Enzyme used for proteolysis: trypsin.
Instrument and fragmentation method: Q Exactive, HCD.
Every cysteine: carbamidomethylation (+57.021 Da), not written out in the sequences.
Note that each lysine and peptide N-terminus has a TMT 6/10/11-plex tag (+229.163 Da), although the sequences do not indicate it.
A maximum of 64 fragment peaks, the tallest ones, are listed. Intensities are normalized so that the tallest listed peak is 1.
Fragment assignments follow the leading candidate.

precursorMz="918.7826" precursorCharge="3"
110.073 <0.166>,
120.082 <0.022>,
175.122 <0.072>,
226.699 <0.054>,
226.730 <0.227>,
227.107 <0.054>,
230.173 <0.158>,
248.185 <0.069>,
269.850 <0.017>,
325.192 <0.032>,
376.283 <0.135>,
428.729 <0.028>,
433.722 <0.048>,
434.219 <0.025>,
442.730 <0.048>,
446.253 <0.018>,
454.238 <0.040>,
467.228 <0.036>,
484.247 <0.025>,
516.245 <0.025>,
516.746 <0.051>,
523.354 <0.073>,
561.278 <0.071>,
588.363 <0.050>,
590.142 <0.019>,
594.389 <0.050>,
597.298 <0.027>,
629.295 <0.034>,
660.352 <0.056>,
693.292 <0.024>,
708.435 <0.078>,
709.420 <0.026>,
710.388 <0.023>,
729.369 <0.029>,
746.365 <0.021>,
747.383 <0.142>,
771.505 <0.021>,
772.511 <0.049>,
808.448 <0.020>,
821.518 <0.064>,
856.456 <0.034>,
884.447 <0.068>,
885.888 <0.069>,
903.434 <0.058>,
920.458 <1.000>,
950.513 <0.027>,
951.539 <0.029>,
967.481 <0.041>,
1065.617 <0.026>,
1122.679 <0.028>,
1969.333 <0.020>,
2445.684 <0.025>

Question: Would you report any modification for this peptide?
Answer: Yes. Modification list: oxidation on M7.

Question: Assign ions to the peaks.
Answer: immonium H = 110.073, immonium F = 120.082, cleaved tag = 230.173, y1 = 376.283, b6-H2O^2 = 433.722, b6-H2O^2 iso1 = 434.219, b6^2 = 442.730, b2 = 446.253, b7^2 = 516.245, y2 = 523.354, b3 = 561.278, y3 = 594.389, b9^2 = 629.295, b4 = 660.352, y4 = 708.435, b5-H2O = 729.369, b5 = 747.383, y5 = 821.518, a6 = 856.456, b6 = 884.447, b7-CH4SO = 967.481

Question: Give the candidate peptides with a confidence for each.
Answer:
* SEDVSHM(+15.99)PEMEDSDVLNAFK 0.98

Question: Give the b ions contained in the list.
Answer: b2, b3, b4, b5, b6, b7 and b9.